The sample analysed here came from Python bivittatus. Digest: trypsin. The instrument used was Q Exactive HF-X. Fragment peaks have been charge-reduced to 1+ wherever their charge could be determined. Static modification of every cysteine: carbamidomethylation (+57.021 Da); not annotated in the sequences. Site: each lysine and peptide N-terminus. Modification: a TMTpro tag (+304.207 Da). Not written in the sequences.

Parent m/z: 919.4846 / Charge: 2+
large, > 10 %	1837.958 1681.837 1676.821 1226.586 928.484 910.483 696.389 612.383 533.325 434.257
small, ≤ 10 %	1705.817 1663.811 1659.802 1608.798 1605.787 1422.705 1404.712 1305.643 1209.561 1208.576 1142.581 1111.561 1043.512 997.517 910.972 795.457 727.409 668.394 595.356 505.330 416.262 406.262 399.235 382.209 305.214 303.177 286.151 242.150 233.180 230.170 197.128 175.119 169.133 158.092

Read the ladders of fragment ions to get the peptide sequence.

The precursor appears at m/z 919.4846 with charge 2+; its neutral mass is 1836.955 Da.

y ladder from the C-terminus, baseline water + proton = 19.018:
y1 175.119: +156.101 = R
y2 303.177: +128.058 = Q
y3 416.262: +113.085 = L/I
y5 612.383: +196.121 = a gap that could be P + V
y6 727.409: +115.026 = D
y8 928.484: +201.075 = a gap that could be N + S
y9 1043.512: +115.028 = D
y10 1142.581: +99.069 = V
y11 1305.643: +163.062 = Y
y12 1404.712: +99.069 = V
Difference between MH+ and the last y ion: 433.25 = E with the terminal +304.21

b-ion series, N-terminus onward, starting at 1.007 (a proton):
b1 434.257: +433.250 = E with the terminal +304.21
b2 533.325: +99.068 = V
b3 696.389: +163.064 = Y
b4 795.457: +99.068 = V
b5 910.483: +115.026 = D
b6 997.517: +87.034 = S
b7 1111.561: +114.044 = N
b8 1226.586: +115.025 = D
b10 1422.705: +196.119 = a gap that could be P + V
The last b ion falls 397.25 short of MH+ minus water, which corresponds to an open gap

These steps get as far as EVYVDSND{196.119}LQR, leaving the gaps open. L stands for leucine or isoleucine, which have the same mass.

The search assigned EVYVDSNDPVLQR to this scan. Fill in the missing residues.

PV accounts for the 196.119 gap (calc. 196.121).
Whole peptide: calculated 1836.954 Da, measured 1836.955.

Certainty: 0.99
Fragment matches:
ion	m/z
y_1-NH3	158.092
internal PV-CO	169.133
y_1	175.119
internal PV	197.128
internal LQ	242.150
y_2-NH3	286.151
y_2	303.177
whole tag	305.214
y_3-NH3	399.235
a_1	406.262
y_3	416.262
b_1	434.257
a_2	505.330
b_2	533.325
y_5-NH3	595.356
y_5	612.383
a_3	668.394
b_3	696.389
y_6	727.409
b_4	795.457
b_5	910.483
parent-NH3 2+	910.972
y_8	928.484
b_6	997.517
y_9	1043.512
b_7	1111.561
y_10	1142.581
b_8-H2O	1208.576
b_8-NH3	1209.561
b_8	1226.586
y_11	1305.643
y_12	1404.712
b_10	1422.705
parent	1837.958